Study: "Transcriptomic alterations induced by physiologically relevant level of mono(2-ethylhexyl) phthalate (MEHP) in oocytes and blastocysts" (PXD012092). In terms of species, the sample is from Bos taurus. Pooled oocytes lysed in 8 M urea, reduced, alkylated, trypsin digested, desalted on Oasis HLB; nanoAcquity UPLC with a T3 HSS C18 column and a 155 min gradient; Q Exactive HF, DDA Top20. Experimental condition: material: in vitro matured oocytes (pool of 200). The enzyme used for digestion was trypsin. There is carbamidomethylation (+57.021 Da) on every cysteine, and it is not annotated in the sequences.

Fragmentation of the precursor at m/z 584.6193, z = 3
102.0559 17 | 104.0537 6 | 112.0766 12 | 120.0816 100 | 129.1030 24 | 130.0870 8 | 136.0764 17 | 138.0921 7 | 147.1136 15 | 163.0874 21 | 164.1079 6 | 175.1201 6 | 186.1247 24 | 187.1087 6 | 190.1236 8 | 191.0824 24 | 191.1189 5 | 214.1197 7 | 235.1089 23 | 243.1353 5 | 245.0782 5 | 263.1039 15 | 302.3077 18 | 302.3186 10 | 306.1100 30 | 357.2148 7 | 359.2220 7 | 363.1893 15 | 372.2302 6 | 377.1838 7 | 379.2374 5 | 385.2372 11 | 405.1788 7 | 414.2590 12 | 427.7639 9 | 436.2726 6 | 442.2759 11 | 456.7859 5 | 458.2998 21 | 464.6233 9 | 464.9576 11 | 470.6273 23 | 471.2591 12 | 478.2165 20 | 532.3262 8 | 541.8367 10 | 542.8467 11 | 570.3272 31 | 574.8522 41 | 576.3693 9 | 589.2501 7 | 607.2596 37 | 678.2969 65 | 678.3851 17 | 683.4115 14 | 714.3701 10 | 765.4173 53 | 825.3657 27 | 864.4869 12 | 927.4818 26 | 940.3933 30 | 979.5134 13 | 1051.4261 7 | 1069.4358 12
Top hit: NVKEVLEDFAEDSEK
Confidence in the match: 0.99
Chemical formula: C75H118N18O30 | Theoretical neutral mass: 1750.8261 Da | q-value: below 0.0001 | From protein: Dynamin-like GTPase OPA1, mitochondrial (OPA1, A0A3Q1LJL3) | Position in protein: 980-994 | Neutral mass: 1750.836 Da | Order not shown by the fragments: N1-V2, K3-E4, S13-E14
Interpreted peaks: 147.1136 y1 | 363.1893 y3 | 478.2165 y4 | 607.2596 y5 | 678.2969 y6 | 825.3657 y7 | 940.3933 y8 | 1069.4358 y9 | 214.1197 b2 | 471.2591 b4 | 570.3272 b5 | 683.4115 b6 | 927.4818 b8 | 129.1030 y1-H2O | 130.0870 y1-NH3 | 589.2501 y5-H2O | 1051.4261 y9-H2O | 186.1247 a2 | 235.1089 internal-DF-CO | 243.1353 internal-LE | 245.0782 internal-ED | 263.1039 internal-DF | 357.2148 internal-VKE | 102.0559 imm(E) | 120.0816 imm(F)